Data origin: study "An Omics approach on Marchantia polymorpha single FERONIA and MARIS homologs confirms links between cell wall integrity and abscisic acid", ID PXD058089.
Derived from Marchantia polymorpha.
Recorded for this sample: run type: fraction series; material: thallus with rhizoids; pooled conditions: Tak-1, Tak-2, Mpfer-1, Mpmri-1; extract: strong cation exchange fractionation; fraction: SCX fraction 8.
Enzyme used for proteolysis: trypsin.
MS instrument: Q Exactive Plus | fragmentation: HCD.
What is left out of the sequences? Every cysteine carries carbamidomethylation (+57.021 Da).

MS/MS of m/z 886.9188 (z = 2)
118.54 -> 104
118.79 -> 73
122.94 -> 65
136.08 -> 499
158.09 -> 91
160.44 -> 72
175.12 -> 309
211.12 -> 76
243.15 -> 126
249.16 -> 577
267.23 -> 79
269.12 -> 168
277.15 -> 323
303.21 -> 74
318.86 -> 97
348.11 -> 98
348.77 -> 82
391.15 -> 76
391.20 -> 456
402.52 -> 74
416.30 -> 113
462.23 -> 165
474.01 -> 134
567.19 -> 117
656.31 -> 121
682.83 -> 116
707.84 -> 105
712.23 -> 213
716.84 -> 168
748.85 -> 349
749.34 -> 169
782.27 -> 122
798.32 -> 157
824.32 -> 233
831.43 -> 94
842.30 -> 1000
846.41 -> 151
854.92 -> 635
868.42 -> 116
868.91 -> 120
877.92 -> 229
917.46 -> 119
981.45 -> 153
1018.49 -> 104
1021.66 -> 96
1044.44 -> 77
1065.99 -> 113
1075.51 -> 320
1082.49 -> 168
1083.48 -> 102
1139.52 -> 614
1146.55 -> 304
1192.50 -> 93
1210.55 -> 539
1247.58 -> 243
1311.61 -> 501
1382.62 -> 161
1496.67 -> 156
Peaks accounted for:
imm(Y)	136.08
y1-17	158.09
y1	175.12
a2	249.16
b2	277.15
y2	303.21
b3	391.20
y3	416.30
b4	462.23
y11^2+	656.31
y13-64^2+	716.84
y13^2+	748.85
precursor-64^2+	854.92
precursor-18^2+	877.92
y7	981.45
y8-64	1018.49
y8	1082.49
y9	1139.52
b11-18	1192.50
y10	1210.55
y11	1311.61
y12	1382.62
y13	1496.67
Sequence: YLNATAGTCEEM[+15.9949]LKR (confident, 99%)
Elemental formula: C73H121N21O26S2 | Monoisotopic mass: 1771.8233 Da | Error: -0.1 ppm | Share of listed intensity explained: 55% | Bonds covered: 10 of 14 | Protein: Ribulose bisphosphate carboxylase large chain (rbcL, P06292) | Observed mass: 1771.823 Da | Cleavage: one end was not made by the enzyme | Order not fixed by the main ion series: Y1-L2, C9-M12